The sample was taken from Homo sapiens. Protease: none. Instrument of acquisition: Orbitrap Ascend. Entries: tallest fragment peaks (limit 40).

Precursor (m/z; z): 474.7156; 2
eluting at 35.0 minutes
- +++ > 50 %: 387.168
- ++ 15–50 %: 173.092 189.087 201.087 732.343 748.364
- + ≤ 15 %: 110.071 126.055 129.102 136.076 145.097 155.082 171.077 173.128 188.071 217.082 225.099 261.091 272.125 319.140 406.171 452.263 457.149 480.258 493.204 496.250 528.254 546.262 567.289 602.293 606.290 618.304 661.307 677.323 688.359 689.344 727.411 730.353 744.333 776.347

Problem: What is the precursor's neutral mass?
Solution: Subtract 1.00728 from the m/z and multiply the result by 2: 947.417 Da.

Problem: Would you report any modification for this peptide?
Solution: No modifications to list.

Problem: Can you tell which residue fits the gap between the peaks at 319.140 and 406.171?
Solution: Peak-to-peak difference 87.031; matches serine (S), residue mass 87.032.

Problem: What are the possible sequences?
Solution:
1. TACAPVSHY, probability 98%

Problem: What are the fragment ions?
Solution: 110.071 immonium H | 136.076 immonium Y | 145.097 a(2) | 155.082 b(2)-H2O | 173.092 b(2) | 319.140 y(2) | 406.171 y(3) | 602.293 y(5) | 776.347 y(7)
Probably mixed in: AEAALSHSY/2 at m/z 474.73, with 201.087 b(2) | 272.125 b(3) | 493.204 y(4) | 606.290 y(5) | 677.323 y(6) | 748.364 y(7)